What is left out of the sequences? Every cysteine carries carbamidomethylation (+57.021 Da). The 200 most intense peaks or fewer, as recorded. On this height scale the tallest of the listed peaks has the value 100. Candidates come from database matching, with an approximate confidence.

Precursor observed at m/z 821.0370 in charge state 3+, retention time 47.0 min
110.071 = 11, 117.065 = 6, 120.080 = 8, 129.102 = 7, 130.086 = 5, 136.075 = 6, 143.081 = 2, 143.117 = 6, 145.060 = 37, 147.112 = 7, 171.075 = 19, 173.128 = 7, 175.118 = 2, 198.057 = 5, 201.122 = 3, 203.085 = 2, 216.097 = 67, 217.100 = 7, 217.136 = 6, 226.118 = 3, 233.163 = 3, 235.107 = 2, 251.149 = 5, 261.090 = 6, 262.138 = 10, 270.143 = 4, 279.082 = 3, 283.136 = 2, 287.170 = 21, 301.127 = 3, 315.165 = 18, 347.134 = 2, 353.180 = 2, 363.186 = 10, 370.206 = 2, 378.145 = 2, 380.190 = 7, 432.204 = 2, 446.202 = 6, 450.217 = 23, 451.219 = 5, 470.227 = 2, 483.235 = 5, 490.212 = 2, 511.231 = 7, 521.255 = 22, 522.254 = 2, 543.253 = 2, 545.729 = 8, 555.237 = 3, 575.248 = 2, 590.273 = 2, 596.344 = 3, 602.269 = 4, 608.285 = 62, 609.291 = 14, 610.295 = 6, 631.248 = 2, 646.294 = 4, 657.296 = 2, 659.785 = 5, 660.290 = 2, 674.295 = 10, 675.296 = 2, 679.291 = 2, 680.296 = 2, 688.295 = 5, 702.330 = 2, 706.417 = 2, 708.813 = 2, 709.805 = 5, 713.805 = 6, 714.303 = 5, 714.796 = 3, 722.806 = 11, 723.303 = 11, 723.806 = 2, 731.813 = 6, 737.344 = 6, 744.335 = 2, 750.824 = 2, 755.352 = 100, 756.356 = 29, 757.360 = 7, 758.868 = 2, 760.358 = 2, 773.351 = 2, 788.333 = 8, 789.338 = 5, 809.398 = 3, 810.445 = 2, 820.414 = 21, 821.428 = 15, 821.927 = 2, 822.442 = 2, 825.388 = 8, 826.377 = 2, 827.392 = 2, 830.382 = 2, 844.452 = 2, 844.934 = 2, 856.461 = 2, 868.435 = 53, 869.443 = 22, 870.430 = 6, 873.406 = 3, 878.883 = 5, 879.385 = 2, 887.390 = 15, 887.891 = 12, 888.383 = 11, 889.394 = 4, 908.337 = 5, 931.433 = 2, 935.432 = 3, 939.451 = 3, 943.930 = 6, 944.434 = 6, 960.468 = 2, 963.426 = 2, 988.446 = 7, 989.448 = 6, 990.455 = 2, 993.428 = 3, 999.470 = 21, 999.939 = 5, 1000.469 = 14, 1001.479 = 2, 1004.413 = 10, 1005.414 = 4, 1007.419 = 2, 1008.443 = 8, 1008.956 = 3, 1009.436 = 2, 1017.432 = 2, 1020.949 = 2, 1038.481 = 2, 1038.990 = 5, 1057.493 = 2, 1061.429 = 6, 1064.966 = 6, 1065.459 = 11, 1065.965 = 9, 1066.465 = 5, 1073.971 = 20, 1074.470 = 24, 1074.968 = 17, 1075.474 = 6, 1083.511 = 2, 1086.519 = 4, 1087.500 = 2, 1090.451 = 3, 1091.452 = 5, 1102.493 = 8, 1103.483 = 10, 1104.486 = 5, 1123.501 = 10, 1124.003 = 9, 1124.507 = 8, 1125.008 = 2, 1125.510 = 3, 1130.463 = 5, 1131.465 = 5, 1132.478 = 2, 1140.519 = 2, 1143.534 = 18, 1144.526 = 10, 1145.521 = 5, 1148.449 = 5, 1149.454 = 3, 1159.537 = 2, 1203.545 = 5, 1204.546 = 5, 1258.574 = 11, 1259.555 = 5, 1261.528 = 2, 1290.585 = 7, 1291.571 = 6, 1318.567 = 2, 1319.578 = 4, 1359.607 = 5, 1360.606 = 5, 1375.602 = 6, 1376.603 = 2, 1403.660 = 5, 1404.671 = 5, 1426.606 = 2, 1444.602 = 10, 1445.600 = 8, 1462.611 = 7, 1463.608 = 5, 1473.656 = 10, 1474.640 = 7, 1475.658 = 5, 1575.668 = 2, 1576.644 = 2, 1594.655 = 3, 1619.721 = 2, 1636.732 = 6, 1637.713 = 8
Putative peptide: SGAVMELHYNTDGSMLFSASTDK
Confidence: 99%
Modifications: none; Elemental formula: C104H161N27O38S2; Calculated mass: 2460.0937 Da; Share of listed intensity explained: 70%; Cleavages seen: 21 of 22; Species: Homo sapiens
Interpreted peaks: H immonium at 110.07; a2+ at 117.07; F immonium at 120.08; y1-H2O+ at 129.10; y1-NH3+ at 130.09; Y immonium at 136.08; b2+ at 145.06; y1+ at 147.11; b3+ at 216.10; b3+ isotope at 217.10; FS internal at 235.11; LH internal at 251.15; ME internal at 261.09; y2+ at 262.14; a4+ at 287.17; HY internal at 301.13; b4+ at 315.17; y3+ at 363.19; ELH internal at 380.19; y4-H2O+ at 432.20; b5+ at 446.20; y4+ at 450.22; y4+ isotope at 451.22; MELH internal at 511.23; y5+ at 521.26; y5+ isotope at 522.25; ELHY internal at 543.25; b6+ at 575.25; y6-H2O+ at 590.27; b11++ at 602.27; y6+ at 608.29; y6+ isotope at 609.29; y6+ 2nd isotope at 610.30; b12++ at 659.79; b12++ isotope at 660.29; b13-H2O++ at 679.29; y13++ at 680.30; b13++ at 688.30; b14-H2O++ at 722.81; b14-NH3++ at 723.30; b14-NH3++ isotope at 723.81; b14++ at 731.81; y7-H2O+ at 737.34; y7+ at 755.35; y7+ isotope at 756.36; y7+ 2nd isotope at 757.36; b15-H2O++ at 788.33; b8+ at 825.39; y8+ at 868.44; y8+ isotope at 869.44; y16-NH3++ at 878.88; y16-NH3++ isotope at 879.39; y16++ at 887.39; y16++ isotope at 887.89; y17++ at 943.93; y17++ isotope at 944.43; b9+ at 988.45; b9+ isotope at 989.45; b9+ 2nd isotope at 990.46; y9+ at 999.47; y18-NH3++ at 999.94; y9+ isotope at 1000.47; y9+ 2nd isotope at 1001.48; y18++ at 1008.44; y19-H2O++ at 1064.97; y19-NH3++ at 1065.46; y19-NH3++ isotope at 1065.97; y19-NH3++ 2nd isotope at 1066.47; y19++ at 1073.97; y19++ isotope at 1074.47; y19++ 2nd isotope at 1074.97; y19++ 3rd isotope at 1075.47; y10+ at 1086.52; b10+ at 1102.49; y20++ at 1123.50; y20++ isotope at 1124.00; y20++ 2nd isotope at 1124.51; y20++ 3rd isotope at 1125.01; y11+ at 1143.53; b11+ at 1203.55; b11+ isotope at 1204.55; y12+ at 1258.57; b12+ at 1318.57; y13+ at 1359.61; y13+ isotope at 1360.61; b13+ at 1375.60; b13+ isotope at 1376.60; b14-H2O+ at 1444.60; b14-H2O+ isotope at 1445.60; b14+ at 1462.61; b14+ isotope at 1463.61; y14+ at 1473.66; b15-H2O+ at 1575.67; b15-NH3+ at 1576.64

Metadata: The analysed material came from Homo sapiens. Precursors were fragmented using HCD.